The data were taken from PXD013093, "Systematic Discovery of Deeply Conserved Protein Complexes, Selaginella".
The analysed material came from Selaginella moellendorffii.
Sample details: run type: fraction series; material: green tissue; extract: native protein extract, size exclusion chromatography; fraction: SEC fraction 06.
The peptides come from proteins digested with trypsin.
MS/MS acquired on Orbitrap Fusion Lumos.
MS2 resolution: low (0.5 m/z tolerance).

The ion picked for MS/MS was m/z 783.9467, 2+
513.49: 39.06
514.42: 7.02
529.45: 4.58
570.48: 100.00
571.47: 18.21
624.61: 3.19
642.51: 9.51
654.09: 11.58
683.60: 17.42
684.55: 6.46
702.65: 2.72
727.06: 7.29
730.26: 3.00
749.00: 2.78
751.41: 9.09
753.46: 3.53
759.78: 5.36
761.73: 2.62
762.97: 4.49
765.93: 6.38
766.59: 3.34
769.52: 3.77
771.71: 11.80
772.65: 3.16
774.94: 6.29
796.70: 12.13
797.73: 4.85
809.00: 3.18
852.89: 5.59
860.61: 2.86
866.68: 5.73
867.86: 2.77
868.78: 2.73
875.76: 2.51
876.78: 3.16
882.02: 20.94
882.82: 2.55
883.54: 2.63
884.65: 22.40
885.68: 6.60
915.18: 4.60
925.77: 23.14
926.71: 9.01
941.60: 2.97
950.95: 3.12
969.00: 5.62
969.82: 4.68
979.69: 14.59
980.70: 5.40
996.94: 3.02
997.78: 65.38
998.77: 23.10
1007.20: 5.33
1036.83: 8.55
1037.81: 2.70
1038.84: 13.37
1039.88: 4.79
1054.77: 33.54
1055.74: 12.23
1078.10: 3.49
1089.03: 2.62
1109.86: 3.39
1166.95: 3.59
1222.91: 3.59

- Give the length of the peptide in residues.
  A total of 16 residues.

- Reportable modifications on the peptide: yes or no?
  No, nothing to report.

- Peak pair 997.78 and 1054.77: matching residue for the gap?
  Gap: 56.99 | Match: glycine (G) | Residue mass: 57.02

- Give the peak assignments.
  513.49 = y_5, 570.48 = y_6 +G, 683.60 = y_7 +L, 796.70 = y_8 +L, 925.77 = y_9 +E, 1038.84 = y_10 +I, 1109.86 = y_11 +A, 1166.95 = y_12 +G, 529.45 = b_6, 642.51 = b_7 +I, 771.71 = b_8 +E, 884.65 = b_9 +L, 997.78 = b_10 +L, 1054.77 = b_11 +G, 1222.91 = b_13 +PA, 624.61 = b_7-H2O, 753.46 = b_8-H2O, 866.68 = b_9-H2O, 979.69 = b_10-H2O, 1036.83 = b_11-H2O, 514.42 = y_5 isotope, 571.47 = y_6 isotope, 684.55 = y_7 isotope, 772.65 = b_8 isotope, 797.73 = y_8 isotope, 867.86 = b_9-H2O isotope, 885.68 = b_9 isotope, 926.71 = y_9 isotope, 980.70 = b_10-H2O isotope, 998.77 = b_10 isotope, 1037.81 = b_11-H2O isotope, 1039.88 = y_10 isotope, 1055.74 = b_11 isotope

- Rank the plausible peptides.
  1) ALDTGAIELLGPAGIR: 99%

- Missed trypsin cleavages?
  It has none.

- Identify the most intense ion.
  You are looking at y_6 at m/z 570.48, which corresponds to the last 6 residues (GPAGIR), charge 1+.

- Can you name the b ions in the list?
  b6, b7, b8, b9, b10, b11 and b13.

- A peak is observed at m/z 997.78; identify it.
  m/z 997.78: b_10, the first 10 residues (ALDTGAIELL), charge 1+.